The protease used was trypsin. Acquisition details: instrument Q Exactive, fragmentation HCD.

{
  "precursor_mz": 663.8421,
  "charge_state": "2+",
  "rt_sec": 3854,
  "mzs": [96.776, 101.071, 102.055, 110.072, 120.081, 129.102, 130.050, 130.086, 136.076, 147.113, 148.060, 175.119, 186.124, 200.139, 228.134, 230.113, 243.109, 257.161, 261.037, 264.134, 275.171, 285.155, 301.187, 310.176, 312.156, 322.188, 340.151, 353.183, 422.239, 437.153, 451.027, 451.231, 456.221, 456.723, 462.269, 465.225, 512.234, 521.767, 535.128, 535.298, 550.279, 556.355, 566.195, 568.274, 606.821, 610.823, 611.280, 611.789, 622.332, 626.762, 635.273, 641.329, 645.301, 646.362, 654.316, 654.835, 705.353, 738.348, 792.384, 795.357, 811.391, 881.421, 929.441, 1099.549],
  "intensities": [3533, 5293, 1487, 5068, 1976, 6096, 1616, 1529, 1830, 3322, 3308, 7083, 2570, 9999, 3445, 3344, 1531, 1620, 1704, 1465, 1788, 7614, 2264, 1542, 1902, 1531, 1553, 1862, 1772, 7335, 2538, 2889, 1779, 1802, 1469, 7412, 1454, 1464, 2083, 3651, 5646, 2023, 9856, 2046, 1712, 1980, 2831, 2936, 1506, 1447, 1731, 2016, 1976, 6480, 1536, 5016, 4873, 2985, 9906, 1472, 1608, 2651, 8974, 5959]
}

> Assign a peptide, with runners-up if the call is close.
{"[+57.0215]-GIGLHSGGESTVR": 0.90}

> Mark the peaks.
200.139: a2+
792.384: y8+
929.441: y9+
285.155: b3+
465.225: y9++
175.119: y1+
1099.549: y11+
550.279: y11++
110.072: Imm-H
654.835: precursor-H2O++
705.353: y7+
535.298: b5+
228.134: b2+
353.183: y7++
456.723: y9-H2O++ isotope
456.221: y9-H2O++
606.821: y12++
257.161: a3+
622.332: b6+
102.055: Imm-E
462.269: y4+
521.767: y10++

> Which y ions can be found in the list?
y1, y4, y7, y8, y9, y10, y11 and y12.

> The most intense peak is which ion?
Peak m/z 200.139 -> a2+: the first 2 residues (GI), charge 1+, minus CO.

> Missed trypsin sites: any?
No missed sites.

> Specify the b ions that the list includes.
b2, b3, b5 and b6.